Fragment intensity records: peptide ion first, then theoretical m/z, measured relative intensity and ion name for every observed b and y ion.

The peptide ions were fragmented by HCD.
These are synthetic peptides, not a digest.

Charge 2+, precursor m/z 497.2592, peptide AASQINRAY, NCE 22
143.081 37 = b_2+
182.081 28 = y_1+
230.114 14 = b_3+
253.118 14 = y_2+
358.172 19 = b_4+
371.204 13 = b_7++
382.706 11 = y_6++
406.722 21 = b_8++
409.219 14 = y_3+
426.222 100 = y_7++
461.741 13 = y_8++
471.256 18 = b_5+
523.262 88 = y_4+
585.299 3 = b_6+
636.346 97 = y_5+
741.400 15 = b_7+
764.405 26 = y_6+
812.437 25 = b_8+
851.437 63 = y_7+
922.474 5 = y_8+

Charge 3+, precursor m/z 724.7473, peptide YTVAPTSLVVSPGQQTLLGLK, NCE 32
147.113 27 = y_1+
159.113 5 = y_3++
260.197 5 = y_2+
265.118 22 = b_2+
317.218 22 = y_3+
364.187 6 = b_3+
430.302 13 = y_4+
435.224 11 = b_4+
450.779 3 = y_8++
527.816 100 = y_10++
543.386 12 = y_5+
571.332 27 = y_11++
633.324 3 = b_6+
644.434 16 = y_6+
720.356 12 = b_7+
772.493 12 = y_7+
833.440 27 = b_8+
900.551 7 = y_8+
932.509 14 = b_9+
957.573 30 = y_9+
1054.625 100 = y_10+
1141.658 51 = y_11+
1240.726 20 = y_12+
1339.794 5 = y_13+

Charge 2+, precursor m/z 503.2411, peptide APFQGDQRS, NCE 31
169.097 33 = b_2+
262.151 4 = y_2+
316.166 10 = b_3+
390.210 70 = y_3+
419.196 4 = y_7++
444.224 7 = b_4+
467.723 60 = y_8++
562.258 71 = y_5+
690.317 78 = y_6+
837.385 100 = y_7+
934.438 5 = y_8+

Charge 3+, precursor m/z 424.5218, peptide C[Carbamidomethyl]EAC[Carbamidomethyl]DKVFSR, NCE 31
175.119 21 = y_1+
262.151 31 = y_2+
290.081 15 = b_2+
318.695 11 = y_5++
361.118 12 = b_3+
376.208 7 = y_6++
409.219 100 = y_3+
456.224 59 = y_7++
491.742 80 = y_8++
508.288 74 = y_4+
556.264 28 = y_9++
636.383 23 = y_5+
751.410 32 = y_6+
911.440 4 = y_7+

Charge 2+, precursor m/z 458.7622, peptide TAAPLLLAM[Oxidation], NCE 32
166.053 100 = y_1+
173.092 77 = b_2+
237.090 64 = y_2+
244.129 10 = b_3+
341.182 5 = b_4+
350.174 11 = y_3+
454.266 10 = b_5+
463.258 4 = y_4+
567.350 12 = b_6+
673.395 7 = y_6+
680.434 5 = b_7+

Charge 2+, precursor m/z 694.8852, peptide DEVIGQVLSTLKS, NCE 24
234.145 21 = y_2+
245.077 72 = b_2+
344.145 100 = b_3+
347.229 5 = y_3+
448.277 10 = y_4+
457.229 27 = b_4+
514.251 5 = b_5+
523.316 6 = y_10++
535.309 33 = y_5+
572.850 14 = y_11++
642.309 6 = b_6+
648.393 17 = y_6+
741.378 14 = b_7+
747.461 12 = y_7+
854.462 13 = b_8+
875.520 9 = y_8+
932.541 86 = y_9+
941.494 4 = b_9+
1042.542 1 = b_10+
1045.625 51 = y_10+
1144.694 8 = y_11+
1155.626 3 = b_11+

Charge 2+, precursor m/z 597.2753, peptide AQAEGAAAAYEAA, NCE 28
136.074 87 = Imm-Y
161.092 66 = y_2+
200.103 38 = b_2+
271.140 20 = b_3+
290.135 13 = y_3+
400.183 14 = b_4+
453.198 20 = y_4+
528.241 15 = b_6+
599.278 22 = b_7+
670.315 37 = b_8+
741.353 100 = b_9+
904.416 31 = b_10+
1033.458 21 = b_11+